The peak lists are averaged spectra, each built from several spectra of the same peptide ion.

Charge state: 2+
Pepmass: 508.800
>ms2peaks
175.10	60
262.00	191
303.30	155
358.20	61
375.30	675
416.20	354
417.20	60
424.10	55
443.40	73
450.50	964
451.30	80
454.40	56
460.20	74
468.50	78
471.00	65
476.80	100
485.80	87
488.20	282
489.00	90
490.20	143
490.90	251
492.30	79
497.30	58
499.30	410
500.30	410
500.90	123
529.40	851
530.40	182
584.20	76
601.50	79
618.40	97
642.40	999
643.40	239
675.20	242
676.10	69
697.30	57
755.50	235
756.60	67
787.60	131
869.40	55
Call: M[Oxidation]NLILLQR
Confidence in the match: 0.99
Alternatives: -
Elemental formula: C44H81N13O12S; Share of listed intensity explained: 61%; Bond coverage: 7 of 7; Protein: Midasin (mdn1, O94248); Protein positions: 2636-2643; Organism: Schizosaccharomyces pombe
Annotation: 175.10 y1; 303.30 y2; 416.20 y3; 529.40 y4; 642.40 y5; 755.50 y6; 869.40 y7; 262.00 b2; 375.30 b3; 488.20 b4; 601.50 b5; 358.20 b3-NH3; 584.20 b5-NH3; 697.30 b6-NH3; 460.20 a4; 499.30 prec-H2O^2; 417.20 y3 13C; 530.40 y4 13C; 643.40 y5 13C; 756.60 y6 13C

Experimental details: The biological source of the sample is Schizosaccharomyces pombe. Frag. method: CID. Low-resolution MS/MS; allow 0.5 m/z on fragment masses.